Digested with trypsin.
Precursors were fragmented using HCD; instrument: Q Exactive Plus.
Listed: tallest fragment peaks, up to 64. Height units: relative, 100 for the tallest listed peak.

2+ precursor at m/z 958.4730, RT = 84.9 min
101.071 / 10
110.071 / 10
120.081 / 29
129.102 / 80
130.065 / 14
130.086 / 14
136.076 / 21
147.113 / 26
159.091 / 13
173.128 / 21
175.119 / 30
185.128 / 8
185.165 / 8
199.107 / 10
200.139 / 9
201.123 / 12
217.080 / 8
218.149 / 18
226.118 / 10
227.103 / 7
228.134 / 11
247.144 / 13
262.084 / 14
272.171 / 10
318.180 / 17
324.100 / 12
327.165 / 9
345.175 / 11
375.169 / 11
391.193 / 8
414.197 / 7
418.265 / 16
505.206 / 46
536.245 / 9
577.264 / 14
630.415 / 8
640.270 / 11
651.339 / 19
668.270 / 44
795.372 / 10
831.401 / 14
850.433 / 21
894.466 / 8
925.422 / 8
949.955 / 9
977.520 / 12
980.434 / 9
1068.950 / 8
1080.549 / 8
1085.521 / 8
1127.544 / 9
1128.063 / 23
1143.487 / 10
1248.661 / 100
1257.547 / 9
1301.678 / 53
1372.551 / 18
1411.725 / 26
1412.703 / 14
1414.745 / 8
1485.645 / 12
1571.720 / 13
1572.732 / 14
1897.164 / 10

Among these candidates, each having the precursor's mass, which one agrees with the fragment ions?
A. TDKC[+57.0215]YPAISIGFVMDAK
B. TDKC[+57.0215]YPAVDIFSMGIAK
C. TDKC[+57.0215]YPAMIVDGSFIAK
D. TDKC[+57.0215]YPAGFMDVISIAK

Answer: D
b and y ions matched in the spectrum: 9 for A, 9 for B, 9 for C and 11 for D.

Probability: 99%
Annotation:
imm. F: 120.081
y1-H2O: 129.102
y1-NH3: 130.086
imm. Y: 136.076
y1: 147.113
y2-H2O: 200.139
y2-NH3: 201.123
b2: 217.080
y2: 218.149
internal-PAG: 226.118
b3-H2O: 327.165
b3: 345.175
y4: 418.265
b4: 505.206
y6: 630.415
a5: 640.270
b5: 668.270
y15++: 850.433
precursor-NH3++: 949.955
y12: 1248.661
y13: 1411.725